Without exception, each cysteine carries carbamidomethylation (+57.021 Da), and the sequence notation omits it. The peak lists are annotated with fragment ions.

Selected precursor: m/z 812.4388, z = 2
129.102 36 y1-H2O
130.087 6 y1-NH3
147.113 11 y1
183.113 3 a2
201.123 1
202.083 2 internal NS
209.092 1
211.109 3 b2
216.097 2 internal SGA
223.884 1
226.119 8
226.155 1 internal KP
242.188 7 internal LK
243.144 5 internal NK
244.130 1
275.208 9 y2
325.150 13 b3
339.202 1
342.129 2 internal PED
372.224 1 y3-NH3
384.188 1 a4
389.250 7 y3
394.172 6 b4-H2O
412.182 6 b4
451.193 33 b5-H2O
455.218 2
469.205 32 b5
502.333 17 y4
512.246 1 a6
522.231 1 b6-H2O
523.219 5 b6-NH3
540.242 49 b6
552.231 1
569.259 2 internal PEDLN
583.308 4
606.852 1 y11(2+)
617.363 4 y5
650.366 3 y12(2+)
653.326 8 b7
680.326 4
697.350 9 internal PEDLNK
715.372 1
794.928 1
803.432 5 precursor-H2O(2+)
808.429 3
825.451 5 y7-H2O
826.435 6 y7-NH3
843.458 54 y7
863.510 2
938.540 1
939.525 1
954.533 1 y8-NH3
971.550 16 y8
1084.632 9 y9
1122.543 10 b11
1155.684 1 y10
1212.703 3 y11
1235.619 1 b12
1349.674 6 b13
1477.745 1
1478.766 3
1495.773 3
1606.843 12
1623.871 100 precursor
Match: (-17.03)-QVNSGALKPEDLNKK
Reliability: high
Could also be: nothing close
Mods: cyclisation to pyroglutamate on the N-terminus | Theoretical neutral mass: 1622.8628 Da | Explained intensity: 90% | Cleavages seen: 12 of 14 | From protein: Gfo/Idh/MocA-like oxidoreductase N-terminal domain-containing protein (BJF96_g6071, A0A2J8C1F0) | Residues: 363-377 | Observed mass: 1622.863 Da

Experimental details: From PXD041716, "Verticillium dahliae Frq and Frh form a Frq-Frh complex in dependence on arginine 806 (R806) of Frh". The sample comes from Verticillium dahliae JR2. The sample: strain: JR2; material: mycelium; medium: simulated xylem medium; time: 2 days; extract: GFP pull-down eluate. Digested with trypsin. Mass spectrometer: Q Exactive HF. Fragment m/z values are singly charged equivalents where a charge could be assigned, and as recorded otherwise.